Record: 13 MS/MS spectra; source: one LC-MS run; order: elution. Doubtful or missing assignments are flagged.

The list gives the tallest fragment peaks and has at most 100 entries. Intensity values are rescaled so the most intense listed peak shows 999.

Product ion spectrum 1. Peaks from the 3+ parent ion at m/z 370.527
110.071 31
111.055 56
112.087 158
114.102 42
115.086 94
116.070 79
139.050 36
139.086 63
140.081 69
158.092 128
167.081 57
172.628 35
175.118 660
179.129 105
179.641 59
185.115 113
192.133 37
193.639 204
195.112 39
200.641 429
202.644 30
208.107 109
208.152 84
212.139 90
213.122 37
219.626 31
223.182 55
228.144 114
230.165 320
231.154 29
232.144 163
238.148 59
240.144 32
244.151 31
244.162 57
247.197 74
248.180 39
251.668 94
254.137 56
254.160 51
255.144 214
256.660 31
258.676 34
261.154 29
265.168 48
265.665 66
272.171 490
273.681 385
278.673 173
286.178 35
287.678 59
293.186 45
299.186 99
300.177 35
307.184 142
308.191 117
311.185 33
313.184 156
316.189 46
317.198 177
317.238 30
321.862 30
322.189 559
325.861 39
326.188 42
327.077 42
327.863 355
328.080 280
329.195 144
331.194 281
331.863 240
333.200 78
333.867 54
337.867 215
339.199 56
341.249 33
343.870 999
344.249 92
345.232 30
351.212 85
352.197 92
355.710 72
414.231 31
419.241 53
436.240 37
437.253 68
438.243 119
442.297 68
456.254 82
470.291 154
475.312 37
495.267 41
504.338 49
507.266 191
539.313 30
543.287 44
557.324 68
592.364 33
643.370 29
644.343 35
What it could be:
  (+229.16)-RTSS(+79.97)PPR | 70%
  (+229.16)-RTS(+79.97)SPPR | 25%
  (+229.16)-RT(+79.97)SSPPR | 5%
The doubt is over which residue is modified.
Protein's organism: Homo sapiens
Fragment matches for the first candidate: 175.118 y1 | 322.189 b4-H3PO4++ | 272.171 y2 | 337.867 prec-H3PO4+++ | 255.144 y2-NH3 | 193.639 b1++ | 278.673 b3-H2O++ | 112.087 Imm-R-NH3 | 470.291 b2-NH3 | 158.092 y1-NH3 | 438.243 y4-H3PO4 | 185.115 y3++ | 352.197 y3-NH3 | 351.212 y3-H2O | 557.324 b3-NH3 | 287.678 b3++ | 244.162 b2++ | 419.241 b6-H3PO4++ | 254.160 y2-H2O | 219.626 y4-H3PO4++ | 643.370 b4-H3PO4

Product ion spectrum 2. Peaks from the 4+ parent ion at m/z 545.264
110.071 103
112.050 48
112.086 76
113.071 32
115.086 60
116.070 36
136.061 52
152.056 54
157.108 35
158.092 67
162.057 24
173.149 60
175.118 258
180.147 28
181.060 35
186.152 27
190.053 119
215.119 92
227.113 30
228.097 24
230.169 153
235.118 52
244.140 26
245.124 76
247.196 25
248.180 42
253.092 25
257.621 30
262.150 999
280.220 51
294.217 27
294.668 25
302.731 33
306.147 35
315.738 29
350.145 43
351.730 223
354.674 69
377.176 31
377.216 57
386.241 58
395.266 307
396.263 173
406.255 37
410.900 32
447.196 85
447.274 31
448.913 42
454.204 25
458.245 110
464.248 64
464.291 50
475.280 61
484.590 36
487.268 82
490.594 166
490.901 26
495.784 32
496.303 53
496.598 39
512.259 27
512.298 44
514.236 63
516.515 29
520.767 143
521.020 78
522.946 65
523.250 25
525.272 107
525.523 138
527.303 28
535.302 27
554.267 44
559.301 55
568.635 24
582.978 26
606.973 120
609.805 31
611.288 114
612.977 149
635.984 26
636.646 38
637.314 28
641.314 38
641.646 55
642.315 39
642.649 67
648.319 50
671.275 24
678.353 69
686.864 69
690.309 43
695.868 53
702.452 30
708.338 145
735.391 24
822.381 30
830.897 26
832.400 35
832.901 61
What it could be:
  (+229.16)-K(+229.16)DS(+79.97)SDRENPPHDSR | 85%
  (+229.16)-K(+229.16)DSS(+79.97)DRENPPHDSR | 15%
The doubt is over which residue is modified.
Mods: a TMT 6/10/11-plex tag on the N-terminus, a TMT 6/10/11-plex tag on K1 and phosphorylation on S3 | Calculated mass: 2177.0268 Da | Bond coverage: 10 of 13 | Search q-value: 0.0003 | Protein's organism: Homo sapiens
Fragment matches for the first candidate: 262.150 y2 | 175.118 y1 | 351.730 b2++ | 230.169 tag ion | 708.338 y6 | 520.767 prec-H3PO4++++ | 611.288 y5 | 110.071 Imm-H | 447.196 internal PPHD | 487.268 b5-H3PO4++ | 521.020 prec-H3PO4++++ isotope | 112.086 Imm-R-NH3 | 245.124 y2-NH3 | 686.864 b8-H3PO4++ | 354.674 y6++ | 158.092 y1-NH3 | 514.236 y4 | 832.901 b10++ | 386.241 b3-H3PO4++ | 235.118 internal PH | 554.267 y9++ | 350.145 internal PHD | 157.108 y1-H2O | 306.147 y5++ | 377.176 y3 | 822.381 y7 | 702.452 b2 | 257.621 y4++ | 294.217 b1++ | 490.901 b8+++ | 244.140 y2-H2O | 523.250 b9+++ | 253.092 internal HD | 735.391 b9-H3PO4++

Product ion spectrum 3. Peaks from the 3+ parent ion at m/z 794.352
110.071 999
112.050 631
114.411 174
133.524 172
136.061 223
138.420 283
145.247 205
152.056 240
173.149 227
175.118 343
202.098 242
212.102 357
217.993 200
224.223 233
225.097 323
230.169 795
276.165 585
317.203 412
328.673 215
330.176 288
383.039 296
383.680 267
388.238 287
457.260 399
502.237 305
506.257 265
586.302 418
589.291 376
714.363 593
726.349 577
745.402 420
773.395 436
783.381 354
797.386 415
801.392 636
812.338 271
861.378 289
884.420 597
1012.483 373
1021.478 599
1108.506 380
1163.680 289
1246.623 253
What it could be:
  (+229.16)-SAS(+79.97)EQSPNVSHSAHM(+15.99)TETR | 99%
Mods: a TMT 6/10/11-plex tag on the N-terminus, phosphorylation on S3 and oxidation on M15 | Calculated mass: 2380.0318 Da | Bond coverage: 7 of 18 | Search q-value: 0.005 | Protein's organism: Homo sapiens
Fragment matches: 110.071 Imm-H | 230.169 tag ion | 801.392 b6-H3PO4 | 1021.478 y9-CH4SO | 884.420 y8-CH4SO | 714.363 b5-H3PO4 | 276.165 y2 | 726.349 y6-CH4SO | 586.302 b4-H3PO4 | 797.386 y7-CH4SO | 317.203 b1 | 457.260 b3-H3PO4 | 1108.506 y10-CH4SO | 589.291 y5-CH4SO | 1012.483 b8-H3PO4 | 175.118 y1 | 861.378 y7 | 388.238 b2 | 812.338 b5 | 506.257 y4

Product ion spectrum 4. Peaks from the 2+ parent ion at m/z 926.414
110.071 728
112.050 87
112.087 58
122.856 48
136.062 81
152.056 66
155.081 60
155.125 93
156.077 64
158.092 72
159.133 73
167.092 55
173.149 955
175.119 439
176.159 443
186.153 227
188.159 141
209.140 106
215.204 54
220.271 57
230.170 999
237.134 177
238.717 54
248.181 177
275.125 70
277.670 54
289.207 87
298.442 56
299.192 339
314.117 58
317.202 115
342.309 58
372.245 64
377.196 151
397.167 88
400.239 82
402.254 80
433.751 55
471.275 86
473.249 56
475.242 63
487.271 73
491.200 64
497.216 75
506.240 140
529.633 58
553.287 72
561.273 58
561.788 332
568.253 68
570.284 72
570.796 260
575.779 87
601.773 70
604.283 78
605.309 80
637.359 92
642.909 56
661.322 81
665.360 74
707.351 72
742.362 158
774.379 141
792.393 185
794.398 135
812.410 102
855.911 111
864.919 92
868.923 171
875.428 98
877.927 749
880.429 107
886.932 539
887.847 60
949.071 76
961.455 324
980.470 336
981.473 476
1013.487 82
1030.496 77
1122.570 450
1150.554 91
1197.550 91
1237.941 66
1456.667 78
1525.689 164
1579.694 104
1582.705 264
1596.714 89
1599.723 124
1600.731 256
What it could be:
  (+229.16)-S(+79.97)TSATDTHHVEMAR | 60%
  (+229.16)-ST(+79.97)SATDTHHVEMAR | 20%
  (+229.16)-STS(+79.97)ATDTHHVEMAR | 10%
The doubt is over which residue is modified.
Protein's organism: Homo sapiens
Fragment matches for the first candidate: 230.170 tag ion | 110.071 Imm-H | 175.119 y1 | 980.470 y8 | 742.362 y6 | 377.196 y3 | 774.379 b6-H3PO4 | 506.240 y4 | 875.428 b7-H3PO4 | 397.167 b1 | 400.239 b2-H3PO4 | 605.309 y5 | 487.271 b3-H3PO4 | 158.092 y1-NH3 | 112.087 Imm-R-NH3

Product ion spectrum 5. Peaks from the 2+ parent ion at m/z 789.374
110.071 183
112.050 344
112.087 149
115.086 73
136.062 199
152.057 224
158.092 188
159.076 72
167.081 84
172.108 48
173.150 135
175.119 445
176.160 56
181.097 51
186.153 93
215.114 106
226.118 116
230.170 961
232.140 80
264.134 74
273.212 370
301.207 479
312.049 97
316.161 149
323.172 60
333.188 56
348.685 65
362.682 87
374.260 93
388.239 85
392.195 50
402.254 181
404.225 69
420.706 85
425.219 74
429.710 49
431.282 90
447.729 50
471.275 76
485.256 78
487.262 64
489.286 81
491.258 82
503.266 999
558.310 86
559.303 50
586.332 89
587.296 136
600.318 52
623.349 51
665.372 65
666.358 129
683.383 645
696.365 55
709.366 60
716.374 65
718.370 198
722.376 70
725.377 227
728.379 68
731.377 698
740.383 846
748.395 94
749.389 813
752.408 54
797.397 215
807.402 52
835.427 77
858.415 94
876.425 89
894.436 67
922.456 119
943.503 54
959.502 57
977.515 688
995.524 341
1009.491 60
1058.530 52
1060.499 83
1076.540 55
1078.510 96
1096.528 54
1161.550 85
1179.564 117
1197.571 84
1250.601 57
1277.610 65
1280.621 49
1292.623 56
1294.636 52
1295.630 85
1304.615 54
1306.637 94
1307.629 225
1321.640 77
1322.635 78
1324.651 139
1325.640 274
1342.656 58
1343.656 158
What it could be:
  (+229.16)-ATSS(+79.97)SSGSLSATGR | 50%
  (+229.16)-ATS(+79.97)SSSGSLSATGR | 45%
The doubt is over which residue is modified.
Protein's organism: Homo sapiens
Fragment matches for the first candidate: 230.170 tag ion | 740.383 prec-H3PO4++ | 301.207 b1 | 175.119 y1 | 273.212 a1 | 158.092 y1-NH3 | 402.254 b2 | 316.161 y3-NH3 | 112.087 Imm-R-NH3 | 922.456 y10 | 1179.564 y13-H3PO4 | 215.114 y2-NH3 | 1078.510 y12-H3PO4 | 748.395 y8 | 374.260 a2 | 876.425 b8-H3PO4 | 586.332 y6-H2O | 558.310 b4-H3PO4 | 491.258 y5 | 489.286 b3 | 232.140 y2 | 835.427 y9 | 471.275 b3-H2O | 404.225 y4 | 333.188 y3 | 1076.540 b10-H3PO4

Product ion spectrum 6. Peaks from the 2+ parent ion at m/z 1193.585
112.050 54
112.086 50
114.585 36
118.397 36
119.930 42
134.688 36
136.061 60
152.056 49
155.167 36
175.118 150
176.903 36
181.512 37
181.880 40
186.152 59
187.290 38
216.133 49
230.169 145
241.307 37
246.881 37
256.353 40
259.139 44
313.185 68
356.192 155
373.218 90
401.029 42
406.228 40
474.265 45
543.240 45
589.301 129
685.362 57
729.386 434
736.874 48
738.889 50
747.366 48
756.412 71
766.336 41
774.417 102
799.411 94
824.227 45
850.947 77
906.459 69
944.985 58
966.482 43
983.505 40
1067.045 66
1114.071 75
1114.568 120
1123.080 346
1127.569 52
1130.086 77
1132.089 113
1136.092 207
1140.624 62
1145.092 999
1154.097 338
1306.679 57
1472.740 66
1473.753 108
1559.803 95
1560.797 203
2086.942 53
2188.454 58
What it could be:
  (+229.16)-TEEARPSPAPGPGT(+79.97)PTGTPTR | 70%
  (+229.16)-TEEARPS(+79.97)PAPGPGTPTGTPTR | 20%
The doubt is over which residue is modified.
Protein's organism: Homo sapiens
Fragment matches for the first candidate: 729.386 y7 | 356.192 y3-NH3 | 175.118 y1 | 230.169 tag ion | 589.301 b3 | 1473.753 y16-H3PO4 isotope | 1559.803 b14-H3PO4 | 799.411 b5-NH3 | 373.218 y3 | 1472.740 y16-H3PO4 | 738.889 b13++ | 112.086 Imm-R-NH3 | 736.874 y16-H3PO4++ | 474.265 y4 | 259.139 y2-NH3

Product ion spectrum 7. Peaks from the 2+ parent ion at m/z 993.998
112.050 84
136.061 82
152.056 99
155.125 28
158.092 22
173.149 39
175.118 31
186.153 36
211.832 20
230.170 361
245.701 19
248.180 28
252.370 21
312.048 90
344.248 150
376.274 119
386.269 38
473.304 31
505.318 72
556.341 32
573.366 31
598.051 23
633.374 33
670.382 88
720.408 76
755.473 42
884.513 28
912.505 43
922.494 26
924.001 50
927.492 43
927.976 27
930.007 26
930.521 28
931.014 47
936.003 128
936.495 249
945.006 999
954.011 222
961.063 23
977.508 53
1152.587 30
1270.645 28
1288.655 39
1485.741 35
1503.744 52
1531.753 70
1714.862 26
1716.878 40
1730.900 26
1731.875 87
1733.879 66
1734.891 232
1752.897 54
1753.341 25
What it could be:
  (+229.16)-RSQS(+79.97)IEQESQEK(+229.16) | 98%
Mods: a TMT 6/10/11-plex tag on the N-terminus, phosphorylation on S4 and a TMT 6/10/11-plex tag on K12 | Calculated mass: 1985.9825 Da | Bond coverage: 7 of 11 | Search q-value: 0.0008 | Protein's organism: Homo sapiens
Fragment matches: 945.006 prec-H3PO4++ | 230.170 tag ion | 376.274 y1 | 670.382 b4-H3PO4 | 720.408 y4 | 505.318 y2 | 977.508 y6 | 1503.744 y11-H3PO4 | 912.505 b6-H3PO4 | 1288.655 y9-H3PO4 | 386.269 b1 | 633.374 y3 | 473.304 b2 | 573.366 a3

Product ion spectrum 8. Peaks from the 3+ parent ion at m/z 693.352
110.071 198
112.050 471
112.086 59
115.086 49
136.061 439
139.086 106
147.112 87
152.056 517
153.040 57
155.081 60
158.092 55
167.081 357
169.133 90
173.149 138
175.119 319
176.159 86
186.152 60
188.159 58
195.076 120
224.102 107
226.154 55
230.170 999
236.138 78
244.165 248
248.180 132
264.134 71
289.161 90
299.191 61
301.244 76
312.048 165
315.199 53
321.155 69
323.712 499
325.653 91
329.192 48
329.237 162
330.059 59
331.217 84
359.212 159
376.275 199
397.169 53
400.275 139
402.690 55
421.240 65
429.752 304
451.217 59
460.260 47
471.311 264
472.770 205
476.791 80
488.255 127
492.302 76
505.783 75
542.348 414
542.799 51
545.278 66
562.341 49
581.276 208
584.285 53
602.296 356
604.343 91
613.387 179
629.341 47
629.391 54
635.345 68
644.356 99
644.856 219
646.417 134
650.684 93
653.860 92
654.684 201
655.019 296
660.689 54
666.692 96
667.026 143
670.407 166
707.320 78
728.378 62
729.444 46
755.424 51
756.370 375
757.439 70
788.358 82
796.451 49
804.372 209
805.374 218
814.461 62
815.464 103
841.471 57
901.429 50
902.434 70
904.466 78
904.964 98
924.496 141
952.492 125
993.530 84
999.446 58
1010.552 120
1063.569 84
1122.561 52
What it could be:
  (+229.16)-EEGGPGPVST(+79.97)PDNRK(+229.16) | 60%
  (+229.16)-EEGGPGPVS(+79.97)TPDNRK(+229.16) | 35%
The doubt is over which residue is modified.
Protein's organism: Homo sapiens
Fragment matches for the first candidate: 230.170 tag ion | 323.712 y3++ | 756.370 b6 | 602.296 b4 | 429.752 y5++ | 376.275 y1 | 359.212 b1 | 924.496 a8 | 646.417 y3 | 488.255 b2 | 952.492 b8 | 331.217 a1 | 545.278 b3 | 421.240 y5-NH3++ | 728.378 a6 | 112.086 Imm-R-NH3 | 841.471 y5-NH3 | 660.689 prec-H3PO4+++ | 629.391 y3-NH3 | 584.285 b4-H2O | 315.199 y3-NH3++ | 1122.561 b10-H3PO4 | 460.260 a2

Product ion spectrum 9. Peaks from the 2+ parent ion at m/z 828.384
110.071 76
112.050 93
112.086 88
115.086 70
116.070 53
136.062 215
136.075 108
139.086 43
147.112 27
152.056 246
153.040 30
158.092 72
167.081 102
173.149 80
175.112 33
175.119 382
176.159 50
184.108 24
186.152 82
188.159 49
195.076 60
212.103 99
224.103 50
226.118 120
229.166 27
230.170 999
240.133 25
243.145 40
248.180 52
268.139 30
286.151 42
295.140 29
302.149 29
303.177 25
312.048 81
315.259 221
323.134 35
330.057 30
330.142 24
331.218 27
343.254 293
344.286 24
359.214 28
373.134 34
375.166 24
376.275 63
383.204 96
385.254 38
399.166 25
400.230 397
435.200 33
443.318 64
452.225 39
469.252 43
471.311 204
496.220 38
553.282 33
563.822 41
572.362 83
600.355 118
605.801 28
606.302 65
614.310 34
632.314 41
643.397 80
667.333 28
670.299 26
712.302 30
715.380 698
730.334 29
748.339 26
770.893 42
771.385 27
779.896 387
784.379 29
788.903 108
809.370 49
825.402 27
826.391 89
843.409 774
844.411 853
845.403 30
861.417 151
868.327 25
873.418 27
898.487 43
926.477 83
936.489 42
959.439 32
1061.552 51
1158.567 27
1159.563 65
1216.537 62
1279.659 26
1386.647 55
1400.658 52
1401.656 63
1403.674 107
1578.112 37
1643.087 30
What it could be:
  (+229.16)-LQEDPNYS(+79.97)PQR | 99%
Mods: a TMT 6/10/11-plex tag on the N-terminus and phosphorylation on S8 | Calculated mass: 1654.7555 Da | Bond coverage: 8 of 10 | Protein's organism: Homo sapiens
Fragment matches: 230.170 tag ion | 843.409 y7-H3PO4 | 715.380 b4 | 400.230 y3 | 175.119 y1 | 343.254 b1 | 315.259 a1 | 471.311 b2 | 600.355 b3 | 136.075 Imm-Y | 383.204 y3-NH3 | 112.086 Imm-R-NH3 | 926.477 b6 | 572.362 a3 | 158.092 y1-NH3 | 443.318 a2 | 898.487 a6 | 469.252 y4-H3PO4 | 286.151 y2-NH3 | 632.314 y5-H3PO4 | 373.134 internal QED | 1158.567 b8-H3PO4 | 303.177 y2 | 375.166 internal PNY

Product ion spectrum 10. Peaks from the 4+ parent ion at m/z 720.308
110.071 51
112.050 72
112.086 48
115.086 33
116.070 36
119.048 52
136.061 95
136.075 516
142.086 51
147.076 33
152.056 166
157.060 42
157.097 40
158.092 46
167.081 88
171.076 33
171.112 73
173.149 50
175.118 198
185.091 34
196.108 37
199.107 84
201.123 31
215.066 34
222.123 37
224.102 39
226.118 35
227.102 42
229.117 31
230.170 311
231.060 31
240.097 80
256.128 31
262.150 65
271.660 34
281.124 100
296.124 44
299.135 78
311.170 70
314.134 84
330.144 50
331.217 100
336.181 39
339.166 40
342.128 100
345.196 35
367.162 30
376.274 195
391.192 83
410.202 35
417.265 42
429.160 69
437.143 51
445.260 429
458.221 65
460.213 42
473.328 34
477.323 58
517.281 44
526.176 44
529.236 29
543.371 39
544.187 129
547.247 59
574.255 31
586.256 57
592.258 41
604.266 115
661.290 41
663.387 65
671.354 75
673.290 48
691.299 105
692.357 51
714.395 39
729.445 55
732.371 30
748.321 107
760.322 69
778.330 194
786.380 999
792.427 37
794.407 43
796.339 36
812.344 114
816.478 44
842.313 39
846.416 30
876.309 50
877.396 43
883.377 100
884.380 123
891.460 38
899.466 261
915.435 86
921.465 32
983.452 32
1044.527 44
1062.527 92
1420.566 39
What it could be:
  (+229.16)-TNPEDIYPSNPTDDDVSSGSS(+79.97)SER | 85%
  (+229.16)-TNPEDIYPSNPTDDDVSSGS(+79.97)SSER | 10%
The doubt is over which residue is modified.
Mods: a TMT 6/10/11-plex tag on the N-terminus and phosphorylation on S21 | Calculated mass: 2877.2028 Da | Bond coverage: 9 of 23 | Protein's organism: Homo sapiens
Fragment matches for the first candidate: 786.380 b5 | 136.075 Imm-Y | 445.260 b2 | 230.170 tag ion | 899.466 b6 | 175.118 y1 | 778.330 y8-H3PO4 | 544.187 internal PTDDD | 604.266 y6-H3PO4 | 691.299 y7-H3PO4 | 331.217 b1 | 281.124 internal PSN-H2O | 342.128 internal PED | 1062.527 b7 | 167.081 internal PS-H2O | 314.134 internal PTD | 199.107 internal PT | 391.192 y3 | 299.135 internal PSN | 671.354 b4 | 171.112 internal PT-CO | 429.160 internal PTDD | 547.247 y5-H3PO4 | 876.309 y8 | 112.086 Imm-R-NH3 | 158.092 y1-NH3 | 296.124 internal PTD-H2O | 877.396 y9-H3PO4 | 227.102 internal PE | 417.265 a2 | 460.213 y4-H3PO4 | 157.097 internal PS-CO | 1420.566 y14-H3PO4 | 185.091 internal PS | 229.117 internal DI | 231.060 internal DD | 201.123 internal DI-CO

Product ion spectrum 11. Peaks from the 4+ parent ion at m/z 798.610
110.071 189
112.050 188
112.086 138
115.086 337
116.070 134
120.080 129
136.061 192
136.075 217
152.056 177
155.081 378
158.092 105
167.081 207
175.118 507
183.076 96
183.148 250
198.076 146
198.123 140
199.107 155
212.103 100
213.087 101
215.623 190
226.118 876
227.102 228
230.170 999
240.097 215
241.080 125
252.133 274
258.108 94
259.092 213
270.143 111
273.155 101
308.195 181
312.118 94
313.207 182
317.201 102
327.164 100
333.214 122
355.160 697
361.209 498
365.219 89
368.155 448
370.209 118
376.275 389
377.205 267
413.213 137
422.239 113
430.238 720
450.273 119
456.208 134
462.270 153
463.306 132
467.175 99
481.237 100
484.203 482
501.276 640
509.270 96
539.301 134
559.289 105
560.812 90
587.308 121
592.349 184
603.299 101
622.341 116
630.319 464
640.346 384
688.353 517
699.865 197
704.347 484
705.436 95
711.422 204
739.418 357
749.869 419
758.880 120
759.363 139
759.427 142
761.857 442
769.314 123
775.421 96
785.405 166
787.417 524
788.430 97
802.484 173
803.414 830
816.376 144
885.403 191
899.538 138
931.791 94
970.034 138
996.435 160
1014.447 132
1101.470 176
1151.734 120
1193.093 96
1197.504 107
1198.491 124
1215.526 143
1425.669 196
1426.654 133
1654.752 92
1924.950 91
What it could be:
  (+229.16)-M(+15.99)PETVPQEEMPGPPLNSES(+79.97)GEEAPTGR | 98%
Mods: a TMT 6/10/11-plex tag on the N-terminus, oxidation on M1 and phosphorylation on S19 | Calculated mass: 3190.4039 Da | Bond coverage: 10 of 26 | Protein's organism: Homo sapiens
Fragment matches: 230.170 tag ion | 803.414 b5 | 430.238 y4 | 355.160 internal PQE | 501.276 y5 | 175.118 y1 | 704.347 b4 | 484.203 internal PQEE | 630.319 y6 | 761.857 y15-H3PO4++ | 640.346 b4-CH4SO | 739.418 b5-CH4SO | 252.133 internal PGP | 377.205 b1 | 1425.669 y14-H3PO4 | 885.403 y9-H3PO4 | 215.623 y4++ | 308.195 internal PPL | 1101.470 y11-H3PO4 | 785.405 b5-H2O | 462.270 internal PGPPL | 816.376 y8 | 1215.526 y12-H3PO4 | 759.363 y7 | 112.086 Imm-R-NH3 | 413.213 y4-NH3 | 539.301 b3-CH4SO | 1014.447 y10-H3PO4 | 422.239 internal PPLN | 270.143 internal APT | 158.092 y1-NH3 | 603.299 b3 | 327.164 internal APTG | 775.421 a5 | 509.270 internal PPLNS | 365.219 internal GPPL

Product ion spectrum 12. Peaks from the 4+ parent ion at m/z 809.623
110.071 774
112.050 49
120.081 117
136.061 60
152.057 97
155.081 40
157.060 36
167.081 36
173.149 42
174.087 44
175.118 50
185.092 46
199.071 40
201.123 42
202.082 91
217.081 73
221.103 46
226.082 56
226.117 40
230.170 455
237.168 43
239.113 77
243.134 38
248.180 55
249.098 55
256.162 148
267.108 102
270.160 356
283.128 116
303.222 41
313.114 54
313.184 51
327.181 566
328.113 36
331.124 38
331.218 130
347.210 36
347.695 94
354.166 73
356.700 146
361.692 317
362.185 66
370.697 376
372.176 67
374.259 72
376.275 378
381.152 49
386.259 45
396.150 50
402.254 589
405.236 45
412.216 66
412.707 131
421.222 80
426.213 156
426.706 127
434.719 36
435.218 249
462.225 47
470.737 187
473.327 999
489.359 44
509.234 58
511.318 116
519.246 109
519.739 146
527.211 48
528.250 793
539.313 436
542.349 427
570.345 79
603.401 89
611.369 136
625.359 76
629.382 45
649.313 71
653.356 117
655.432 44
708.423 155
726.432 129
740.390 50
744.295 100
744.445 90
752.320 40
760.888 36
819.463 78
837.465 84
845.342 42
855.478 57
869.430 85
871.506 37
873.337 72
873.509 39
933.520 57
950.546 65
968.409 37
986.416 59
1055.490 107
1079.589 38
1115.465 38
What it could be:
  (+229.16)-TAHNSEADLEESFNEHELEPSS(+79.97)PK(+229.16) | 95%
Mods: a TMT 6/10/11-plex tag on the N-terminus, phosphorylation on S22 and a TMT 6/10/11-plex tag on K24 | Calculated mass: 3234.4760 Da | Bond coverage: 12 of 23 | Protein's organism: Homo sapiens
Fragment matches: 473.327 y2 | 528.250 b8++ | 110.071 Imm-H | 402.254 b2 | 327.181 b4++ | 230.170 tag ion | 539.313 b3 | 542.349 y3-H3PO4 | 376.275 y1 | 370.697 b5++ | 270.160 b3++ | 361.692 b5-H2O++ | 435.218 b6++ | 470.737 b7++ | 426.213 b6-H2O++ | 519.739 b8-NH3++ | 412.707 y5++ | 331.218 b1 | 726.432 y5-H3PO4 | 426.706 b6-NH3++ | 120.081 Imm-F | 653.356 b4 | 511.318 a3 | 519.246 b8-H2O++ | 1055.490 b8 | 267.108 internal EH | 202.082 internal NS | 869.430 b6 | 239.113 internal EH-CO | 625.359 a4 | 217.081 internal SE | 354.166 internal LEE-H2O | 374.259 a2 | 649.313 b10++ | 372.176 internal LEE | 362.185 b5-NH3++ | 509.234 internal EHEL | 855.478 y6-H3PO4 | 249.098 internal EH-H2O | 313.114 internal NSE-H2O | 396.150 internal EHE | 740.390 b5 | 381.152 internal NEH | 462.225 b7-NH3++ | 185.092 internal PS | 629.382 y4-H3PO4 | 174.087 internal NS-CO | 237.168 y2++ | 303.222 a1 | 199.071 internal SE-H2O | 331.124 internal NSE | 243.134 internal LE | 167.081 internal PS-H2O

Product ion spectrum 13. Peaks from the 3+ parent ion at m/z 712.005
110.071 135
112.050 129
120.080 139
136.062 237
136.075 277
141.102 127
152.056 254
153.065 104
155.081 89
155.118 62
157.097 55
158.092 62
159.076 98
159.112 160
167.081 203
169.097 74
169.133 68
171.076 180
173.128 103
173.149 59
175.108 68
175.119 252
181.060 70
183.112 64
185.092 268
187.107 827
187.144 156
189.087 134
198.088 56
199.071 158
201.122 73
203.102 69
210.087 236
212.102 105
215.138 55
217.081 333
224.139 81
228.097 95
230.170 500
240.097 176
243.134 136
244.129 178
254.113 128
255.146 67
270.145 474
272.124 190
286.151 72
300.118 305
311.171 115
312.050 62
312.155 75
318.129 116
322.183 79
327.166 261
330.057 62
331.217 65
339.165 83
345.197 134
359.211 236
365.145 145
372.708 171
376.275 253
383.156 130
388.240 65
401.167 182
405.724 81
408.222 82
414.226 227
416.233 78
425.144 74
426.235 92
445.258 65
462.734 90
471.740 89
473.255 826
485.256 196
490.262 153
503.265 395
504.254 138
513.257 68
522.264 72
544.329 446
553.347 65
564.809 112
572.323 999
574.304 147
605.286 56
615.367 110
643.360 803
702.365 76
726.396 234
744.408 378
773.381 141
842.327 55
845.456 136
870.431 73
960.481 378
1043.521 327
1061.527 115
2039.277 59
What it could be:
  (+229.16)-ENVATTDTLESTTVGTS(+79.97)V | 85%
  something else | 15%
Mods: a TMT 6/10/11-plex tag on the N-terminus and phosphorylation on S17 | Calculated mass: 2132.9929 Da | Bond coverage: 8 of 17 | Protein's organism: Homo sapiens
Fragment matches: 572.323 b3 | 187.107 y2-H3PO4 | 473.255 b2 | 643.360 b4 | 230.170 tag ion | 544.329 a3 | 960.481 b7 | 744.408 b5 | 1043.521 b8-H2O | 300.118 internal TTD-H2O | 359.211 b1 | 726.396 b5-H2O | 845.456 b6 | 318.129 internal TTD | 1061.527 b8 | 615.367 a4 | 425.144 y4-H2O | 445.258 a2 | 331.217 a1

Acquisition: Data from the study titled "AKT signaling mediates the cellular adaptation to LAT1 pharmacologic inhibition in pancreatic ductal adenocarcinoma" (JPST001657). Biological source: Homo sapiens. Digested with trypsin. These spectra were measured on Q Exactive.